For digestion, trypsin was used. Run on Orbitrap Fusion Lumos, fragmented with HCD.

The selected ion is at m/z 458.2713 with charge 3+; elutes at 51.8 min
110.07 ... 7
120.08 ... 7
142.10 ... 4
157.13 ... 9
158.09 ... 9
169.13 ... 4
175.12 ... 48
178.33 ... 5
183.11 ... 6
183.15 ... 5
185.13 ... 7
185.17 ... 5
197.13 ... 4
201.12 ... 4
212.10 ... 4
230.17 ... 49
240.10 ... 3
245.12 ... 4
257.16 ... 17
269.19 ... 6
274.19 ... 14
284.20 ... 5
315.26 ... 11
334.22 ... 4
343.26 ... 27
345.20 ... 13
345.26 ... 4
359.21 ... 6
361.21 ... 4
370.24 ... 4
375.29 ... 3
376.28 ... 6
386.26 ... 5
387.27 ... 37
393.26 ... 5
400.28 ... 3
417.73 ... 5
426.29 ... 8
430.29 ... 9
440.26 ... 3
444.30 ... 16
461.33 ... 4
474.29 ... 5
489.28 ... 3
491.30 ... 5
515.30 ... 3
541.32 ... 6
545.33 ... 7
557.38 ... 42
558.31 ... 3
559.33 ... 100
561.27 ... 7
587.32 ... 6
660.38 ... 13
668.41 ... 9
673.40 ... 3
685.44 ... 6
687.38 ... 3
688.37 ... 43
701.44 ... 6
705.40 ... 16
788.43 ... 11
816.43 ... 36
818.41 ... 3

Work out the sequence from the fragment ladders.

The precursor m/z of 458.2713 at charge 3+ translates to a neutral mass of 1371.792 Da.

y-ion ladder, read starting at the C-terminus, from H2O plus a proton (19.018):
y1 175.12: +156.10 = R
y2 274.19: +99.07 = V
y3 387.27: +113.08 = L/I
y5 557.38: +170.11 = a gap, perhaps A + V, or G + L/I
y6 685.44: +128.06 = Q
From the last y ion up to MH+: 687.36 = residues not identified by this step

b fragments, read from the N-terminus, starting with one proton (1.007):
b1 343.26: +342.25 = L/I with the terminal +229.16
b2 444.30: +101.04 = T
b3 559.33: +115.03 = D
b4 688.37: +129.04 = E
b5 816.43: +128.06 = Q

From these steps alone: (tmt)-LTDEQ<170.11>LVR. Read L as L or I.

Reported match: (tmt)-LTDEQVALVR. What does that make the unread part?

Gap 170.11 -> VA (170.106)
Total: 1371.792 Da calculated, 1371.792 Da from the precursor.

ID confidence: firm
Ion assignments:
b3+ 559.33
cleaved tag 230.17
y1+ 175.12
b4+ 688.37
y5+ 557.38
y3+ 387.27
b5+ 816.43
b1+ 343.26
y2-NH3+ 257.16
b2+ 444.30
y2+ 274.19
a4+ 660.38
a5+ 788.43
a1+ 315.26
y6-NH3+ 668.41
AL-CO internal 157.13
y1-NH3+ 158.09
b2-H2O+ 426.29
AL internal 185.13
y6+ 685.44
b3-H2O+ 541.32
VAL internal 284.20
y3-NH3+ 370.24